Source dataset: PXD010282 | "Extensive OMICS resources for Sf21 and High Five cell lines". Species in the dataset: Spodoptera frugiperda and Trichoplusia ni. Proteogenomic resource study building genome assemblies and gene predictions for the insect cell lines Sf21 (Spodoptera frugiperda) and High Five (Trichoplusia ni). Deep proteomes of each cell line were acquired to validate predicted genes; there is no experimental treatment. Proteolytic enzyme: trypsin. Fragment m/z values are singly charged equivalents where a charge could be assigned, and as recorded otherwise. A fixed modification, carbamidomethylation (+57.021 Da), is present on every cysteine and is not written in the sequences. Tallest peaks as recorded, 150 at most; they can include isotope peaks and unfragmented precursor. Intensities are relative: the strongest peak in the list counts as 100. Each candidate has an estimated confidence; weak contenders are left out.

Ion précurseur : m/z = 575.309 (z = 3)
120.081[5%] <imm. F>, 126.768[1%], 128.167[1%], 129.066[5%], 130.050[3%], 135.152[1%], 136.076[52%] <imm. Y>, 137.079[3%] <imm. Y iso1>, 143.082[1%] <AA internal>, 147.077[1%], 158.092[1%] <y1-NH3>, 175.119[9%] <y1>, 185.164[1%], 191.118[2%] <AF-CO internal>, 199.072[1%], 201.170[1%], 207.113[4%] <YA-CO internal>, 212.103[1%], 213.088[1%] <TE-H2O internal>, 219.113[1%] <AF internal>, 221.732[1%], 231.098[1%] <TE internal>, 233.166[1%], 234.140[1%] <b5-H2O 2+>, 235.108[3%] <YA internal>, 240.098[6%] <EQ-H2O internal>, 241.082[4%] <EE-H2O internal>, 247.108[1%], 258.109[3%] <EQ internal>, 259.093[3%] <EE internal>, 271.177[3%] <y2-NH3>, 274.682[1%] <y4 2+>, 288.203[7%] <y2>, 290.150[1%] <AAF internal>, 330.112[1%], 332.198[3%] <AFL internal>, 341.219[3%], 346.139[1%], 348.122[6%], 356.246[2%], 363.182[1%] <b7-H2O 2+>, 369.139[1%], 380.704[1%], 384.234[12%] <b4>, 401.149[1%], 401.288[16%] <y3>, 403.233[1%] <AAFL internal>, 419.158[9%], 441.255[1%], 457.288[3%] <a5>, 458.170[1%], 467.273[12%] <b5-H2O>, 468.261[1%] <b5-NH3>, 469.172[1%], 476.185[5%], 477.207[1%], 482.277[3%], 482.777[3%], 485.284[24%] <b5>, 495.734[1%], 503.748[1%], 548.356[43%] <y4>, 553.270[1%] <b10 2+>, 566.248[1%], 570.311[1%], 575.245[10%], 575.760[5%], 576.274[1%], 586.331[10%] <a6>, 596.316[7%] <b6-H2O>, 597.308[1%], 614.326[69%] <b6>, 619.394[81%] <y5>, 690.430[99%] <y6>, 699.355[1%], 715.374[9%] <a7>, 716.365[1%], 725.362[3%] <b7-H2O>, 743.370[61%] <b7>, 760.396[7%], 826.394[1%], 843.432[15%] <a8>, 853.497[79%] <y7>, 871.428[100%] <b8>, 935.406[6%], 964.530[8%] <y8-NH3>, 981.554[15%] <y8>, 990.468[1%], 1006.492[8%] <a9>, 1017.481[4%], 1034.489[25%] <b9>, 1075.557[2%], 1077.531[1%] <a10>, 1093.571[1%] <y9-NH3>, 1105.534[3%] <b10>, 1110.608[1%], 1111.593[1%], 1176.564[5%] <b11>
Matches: {"RGGLTEEQYAAFLLR": "very strong"}
Calculated monoisotopic mass: 1722.9053 Da; Share of listed intensity explained: 89%; Bond coverage: 11 of 14; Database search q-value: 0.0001; Taxon: Trichoplusia ni; Observed mass: 1722.905 Da; Order taken from the database: R1-L4